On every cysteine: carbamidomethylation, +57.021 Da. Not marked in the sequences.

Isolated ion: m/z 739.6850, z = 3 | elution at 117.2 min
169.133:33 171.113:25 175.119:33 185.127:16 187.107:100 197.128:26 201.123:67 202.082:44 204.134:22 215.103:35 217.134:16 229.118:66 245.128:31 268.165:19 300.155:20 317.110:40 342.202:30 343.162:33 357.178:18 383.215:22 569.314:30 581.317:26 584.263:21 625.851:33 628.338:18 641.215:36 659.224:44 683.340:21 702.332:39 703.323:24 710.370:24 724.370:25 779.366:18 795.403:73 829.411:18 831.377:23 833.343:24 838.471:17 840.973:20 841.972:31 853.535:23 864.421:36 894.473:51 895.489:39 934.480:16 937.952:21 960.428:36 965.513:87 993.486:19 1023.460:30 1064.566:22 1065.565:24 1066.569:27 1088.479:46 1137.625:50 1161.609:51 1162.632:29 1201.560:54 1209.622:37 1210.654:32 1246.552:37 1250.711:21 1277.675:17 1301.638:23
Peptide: DVQFAVEQVLQEEGFDAHR
Confidence: 0.99
Runners-up: none
Modified residues: none; Monoisotopic mass: 2216.0498 Da; Residues the ladder does not order: D1-V2, A5-V6, E7-V9, Q11-E12, G14-D16, A17-H18
Peak annotations:
175.119,y1
187.107,a2
215.103,b2
300.155,internal-AVE
343.162,b3
357.178,internal-VEQ
383.215,y3
702.332,y6
779.366,y13++
831.377,y7
864.421,y15++
937.952,y16++
1088.479,y9
1201.560,y10
Likely co-fragmented peptide: SNDPVAVAFADMLK/2 at m/z 739.37, with b2 202.082, b3 317.110, b7 683.340, y6 724.370, y7 795.403, y8 894.473, y9 965.513

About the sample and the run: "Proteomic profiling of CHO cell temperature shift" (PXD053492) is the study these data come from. Sample source (organism): Cricetulus griseus. Sample details: strain: CHO-K1 (monoclonal antibody producing); material: cells; medium: SFM-II; treatment: temperature shift to 31 °C. The protease here was trypsin. Spectra were recorded on Orbitrap Eclipse using HCD fragmentation.